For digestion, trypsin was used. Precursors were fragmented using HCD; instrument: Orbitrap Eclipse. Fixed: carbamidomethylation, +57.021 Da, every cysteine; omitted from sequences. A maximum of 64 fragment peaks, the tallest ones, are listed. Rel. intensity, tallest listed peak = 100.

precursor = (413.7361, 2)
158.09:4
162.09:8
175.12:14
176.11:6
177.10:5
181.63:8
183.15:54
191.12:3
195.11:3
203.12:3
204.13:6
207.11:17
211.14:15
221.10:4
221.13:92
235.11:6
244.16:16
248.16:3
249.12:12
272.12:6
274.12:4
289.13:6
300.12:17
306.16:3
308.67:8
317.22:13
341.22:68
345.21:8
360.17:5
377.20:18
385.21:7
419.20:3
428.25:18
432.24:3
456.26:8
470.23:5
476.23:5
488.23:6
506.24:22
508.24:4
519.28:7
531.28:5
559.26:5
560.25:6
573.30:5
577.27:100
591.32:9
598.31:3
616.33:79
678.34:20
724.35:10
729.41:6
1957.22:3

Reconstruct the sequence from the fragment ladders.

With a charge of 2+, the precursor at m/z 413.7361 amounts to 825.458 Da as a neutral molecule.

From a start of water plus a proton (19.018), the y ions read from the C-terminal end:
y2 204.13: +185.11 = maybe G + K; order not shown
y3 317.22: +113.09 = L/I
y4 432.24: +115.02 = D
y5 519.28: +87.04 = S
y6 616.33: +97.05 = P
y7 729.41: +113.08 = L/I
From: last y ion; to: whole peptide (MH+); difference: 97.05 = P

Partial sequence: PLPSDL[185.11]. Any L could be I.

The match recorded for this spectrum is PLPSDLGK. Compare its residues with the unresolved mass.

GK accounts for the 185.11 gap (calc. 185.116).
Peptide mass: 825.460 Da (calculated).

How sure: 0.99
Assignments:
204.13	y2
317.22	y3
432.24	y4
519.28	y5
616.33	y6
308.67	y6++
729.41	y7
211.14	b2
598.31	y6-H2O
183.15	a2
300.12	internal PSD
470.23	internal PSDLG